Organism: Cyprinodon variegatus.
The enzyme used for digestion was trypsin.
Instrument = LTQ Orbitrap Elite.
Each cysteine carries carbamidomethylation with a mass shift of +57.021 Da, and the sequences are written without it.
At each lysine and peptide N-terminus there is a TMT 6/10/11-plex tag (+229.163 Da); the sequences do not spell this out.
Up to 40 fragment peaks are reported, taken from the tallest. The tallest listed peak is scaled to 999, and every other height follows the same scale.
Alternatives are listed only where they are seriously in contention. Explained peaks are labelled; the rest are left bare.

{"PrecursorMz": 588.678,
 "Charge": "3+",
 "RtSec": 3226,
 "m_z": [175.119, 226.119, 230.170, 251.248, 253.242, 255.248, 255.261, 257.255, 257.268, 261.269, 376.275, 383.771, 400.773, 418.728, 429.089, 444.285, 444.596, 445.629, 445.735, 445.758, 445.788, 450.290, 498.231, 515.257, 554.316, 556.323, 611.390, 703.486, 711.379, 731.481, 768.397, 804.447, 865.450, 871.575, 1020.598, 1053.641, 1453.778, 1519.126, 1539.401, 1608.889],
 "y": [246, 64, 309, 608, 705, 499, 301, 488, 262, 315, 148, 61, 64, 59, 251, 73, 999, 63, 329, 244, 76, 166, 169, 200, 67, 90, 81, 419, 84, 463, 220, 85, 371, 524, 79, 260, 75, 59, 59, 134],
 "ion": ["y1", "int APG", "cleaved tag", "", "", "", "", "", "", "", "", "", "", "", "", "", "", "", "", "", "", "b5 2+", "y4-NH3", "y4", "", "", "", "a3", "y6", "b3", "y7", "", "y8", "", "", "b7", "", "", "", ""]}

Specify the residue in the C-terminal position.
R = arginine.

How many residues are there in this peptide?
The peptide is 13 residues long.

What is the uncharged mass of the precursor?
1763.012 Da, the result of (m/z minus 1.00728) times 3.

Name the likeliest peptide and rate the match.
{"KGSPAPGPVPQDR": "almost certain"}

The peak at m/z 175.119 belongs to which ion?
Ion: y1. m/z: 175.119. Corresponds to the last residue (R), charge 1+.

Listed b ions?
b3, b5 and b7.

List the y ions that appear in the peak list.
y1, y4, y6, y7 and y8.